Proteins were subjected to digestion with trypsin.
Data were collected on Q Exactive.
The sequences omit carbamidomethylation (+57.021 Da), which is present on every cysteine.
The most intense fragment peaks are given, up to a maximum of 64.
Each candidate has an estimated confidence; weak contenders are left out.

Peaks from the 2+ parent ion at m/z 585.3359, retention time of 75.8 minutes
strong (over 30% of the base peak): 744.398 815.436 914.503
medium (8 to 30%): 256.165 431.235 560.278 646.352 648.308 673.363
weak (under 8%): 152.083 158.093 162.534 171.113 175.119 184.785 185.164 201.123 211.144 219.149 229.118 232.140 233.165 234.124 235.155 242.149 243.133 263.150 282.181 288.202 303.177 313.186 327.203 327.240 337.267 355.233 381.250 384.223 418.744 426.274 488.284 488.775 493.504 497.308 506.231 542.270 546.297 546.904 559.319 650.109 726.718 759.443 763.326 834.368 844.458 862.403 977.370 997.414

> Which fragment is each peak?
175.119,y1
232.140,y2
303.177,y3
431.235,y4
560.278,y5
673.363,y6
744.398,y7
815.436,y8
914.503,y9
256.165,b3
355.233,b4
426.274,b5
497.308,b6
158.093,y1-NH3
542.270,y5-H2O
327.240,a4
171.113,int VA
242.149,int VAA
243.133,int LE

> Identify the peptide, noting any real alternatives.
AAIVAALEQAGR, very strong

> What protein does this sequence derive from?
Uncharacterized protein rab11fip5a isoform X1 (rab11fip5a, A0A6P6QNC2, Carassius auratus), residues 460 to 471 (shared; other genes: 1).